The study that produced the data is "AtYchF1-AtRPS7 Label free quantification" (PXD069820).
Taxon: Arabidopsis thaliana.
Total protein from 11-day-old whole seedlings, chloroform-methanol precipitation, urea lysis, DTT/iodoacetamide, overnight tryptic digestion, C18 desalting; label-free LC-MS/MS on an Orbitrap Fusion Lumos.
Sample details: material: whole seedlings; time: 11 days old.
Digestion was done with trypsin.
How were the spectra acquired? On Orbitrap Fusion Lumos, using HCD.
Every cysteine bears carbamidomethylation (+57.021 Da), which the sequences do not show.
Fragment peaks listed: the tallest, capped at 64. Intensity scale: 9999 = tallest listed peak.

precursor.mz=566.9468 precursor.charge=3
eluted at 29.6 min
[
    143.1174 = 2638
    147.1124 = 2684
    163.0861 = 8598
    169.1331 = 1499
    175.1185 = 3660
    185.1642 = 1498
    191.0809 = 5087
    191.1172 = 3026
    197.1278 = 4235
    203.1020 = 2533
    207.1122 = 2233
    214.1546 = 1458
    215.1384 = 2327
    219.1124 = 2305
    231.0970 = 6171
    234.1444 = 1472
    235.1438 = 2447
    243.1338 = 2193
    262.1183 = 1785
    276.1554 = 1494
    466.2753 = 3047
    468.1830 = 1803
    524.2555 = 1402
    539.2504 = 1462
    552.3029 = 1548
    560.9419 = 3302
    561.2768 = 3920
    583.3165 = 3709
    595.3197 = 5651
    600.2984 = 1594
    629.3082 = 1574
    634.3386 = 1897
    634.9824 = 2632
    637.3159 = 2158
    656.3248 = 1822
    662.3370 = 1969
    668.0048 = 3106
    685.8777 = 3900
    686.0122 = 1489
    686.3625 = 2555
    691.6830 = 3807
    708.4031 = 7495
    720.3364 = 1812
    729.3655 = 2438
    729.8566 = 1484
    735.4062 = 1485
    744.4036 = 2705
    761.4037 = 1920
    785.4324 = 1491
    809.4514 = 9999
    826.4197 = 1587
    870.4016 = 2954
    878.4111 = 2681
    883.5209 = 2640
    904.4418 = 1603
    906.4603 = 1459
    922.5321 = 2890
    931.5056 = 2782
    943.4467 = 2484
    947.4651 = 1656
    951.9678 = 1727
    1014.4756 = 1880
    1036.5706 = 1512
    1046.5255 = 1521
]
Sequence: QIEEGKADFEYLEK (90%)
Modifications: none
Chemical formula: C76H115N17O27
Monoisotopic mass: 1697.8148 Da
Error: +2.2 ppm
Backbone bonds with an ion: 7 of 13
Precursor neutral mass: 1697.819 Da
Order not shown by the fragments: I2-E4, G5-K6, D8-E10, Y11-L12
Fragment annotation: 147.1124 is y1+, 276.1554 is y2+, 552.3029 is y4+, 943.4467 is y7+, 1014.4756 is y8+, 600.2984 is y10++, 524.2555 is y13+++, 720.3364 is y12-H2O++, 539.2504 is b5-H2O+, 214.1546 is a2+, 560.9419 is p-H2O+++, 561.2768 is p-H2O+++ iso1